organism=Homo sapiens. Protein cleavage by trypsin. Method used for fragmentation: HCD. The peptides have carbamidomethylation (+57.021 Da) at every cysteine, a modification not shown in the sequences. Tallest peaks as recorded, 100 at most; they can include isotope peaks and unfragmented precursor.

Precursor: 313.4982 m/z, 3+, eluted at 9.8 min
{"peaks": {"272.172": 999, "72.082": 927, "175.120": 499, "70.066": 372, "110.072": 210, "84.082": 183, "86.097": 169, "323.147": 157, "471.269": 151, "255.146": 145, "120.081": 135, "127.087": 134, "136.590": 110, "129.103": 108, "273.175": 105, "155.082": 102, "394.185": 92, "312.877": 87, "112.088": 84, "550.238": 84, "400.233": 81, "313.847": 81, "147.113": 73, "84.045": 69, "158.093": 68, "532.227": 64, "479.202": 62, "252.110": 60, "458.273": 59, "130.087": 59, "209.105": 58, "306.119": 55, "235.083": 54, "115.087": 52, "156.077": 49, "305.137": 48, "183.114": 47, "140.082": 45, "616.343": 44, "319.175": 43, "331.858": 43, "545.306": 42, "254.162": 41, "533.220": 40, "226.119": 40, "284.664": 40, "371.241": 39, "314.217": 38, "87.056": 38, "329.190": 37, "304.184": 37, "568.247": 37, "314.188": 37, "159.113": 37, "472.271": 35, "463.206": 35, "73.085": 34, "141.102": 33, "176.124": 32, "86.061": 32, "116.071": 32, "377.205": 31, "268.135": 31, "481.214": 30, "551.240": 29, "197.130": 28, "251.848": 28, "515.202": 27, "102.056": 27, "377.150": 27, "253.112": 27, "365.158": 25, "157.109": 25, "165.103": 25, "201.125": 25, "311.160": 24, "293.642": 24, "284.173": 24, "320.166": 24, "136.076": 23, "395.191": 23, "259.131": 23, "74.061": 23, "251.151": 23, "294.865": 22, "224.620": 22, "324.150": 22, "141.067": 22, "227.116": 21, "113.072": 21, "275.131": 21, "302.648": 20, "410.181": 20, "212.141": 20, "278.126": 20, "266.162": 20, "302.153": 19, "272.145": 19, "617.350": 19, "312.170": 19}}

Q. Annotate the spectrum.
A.
immonium P: 70.066
immonium V: 72.082
immonium V M+1: 73.085
immonium N: 87.056
immonium H: 110.072
immonium R-NH3: 112.088
y2++: 136.590
y1-H2O+: 157.109
a2+: 158.093
y1+: 175.120
y1+ M+1: 176.124
internal VP: 197.130
internal HA: 209.105
internal NH: 252.110
y2-H2O+: 254.162
y2-NH3+: 255.146
y2+: 272.172
y2+ M+1: 273.175
b3-H2O+: 305.137
b3-NH3+: 306.119
b3+: 323.147
b3+ M+1: 324.150
y3+: 371.241
y7++: 377.205
b4+: 394.185
b4+ M+1: 395.191
internal NHAS: 410.181
y4+: 458.273
b5-H2O+: 463.206
b5+: 481.214
y5+: 545.306
b6-H2O+: 550.238
b6-H2O+ M+1: 551.240
b6+: 568.247
y6+: 616.343
y6+ M+1: 617.350

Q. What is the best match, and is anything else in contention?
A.
- ANHASSVPR [0.99]